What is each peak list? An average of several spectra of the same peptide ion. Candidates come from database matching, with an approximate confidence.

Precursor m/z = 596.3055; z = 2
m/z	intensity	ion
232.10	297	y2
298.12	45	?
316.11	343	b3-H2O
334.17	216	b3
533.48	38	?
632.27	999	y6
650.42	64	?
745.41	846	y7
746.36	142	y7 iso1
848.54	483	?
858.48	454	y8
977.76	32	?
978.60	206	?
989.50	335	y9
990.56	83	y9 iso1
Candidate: TTMLLSTPDGR
Probability: 0.99
Modified residues: none; Calculated mass: 1190.5965 Da; Matched intensity: 81%; From protein: Cellulose synthase operon protein C (bcsC, P37650); Order not fixed by the main ion series: S6-D9, G10-R11

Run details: The sample is from Escherichia coli. MS2 fragmentation method: HCD. Fragment m/z values are accurate only to about 0.5.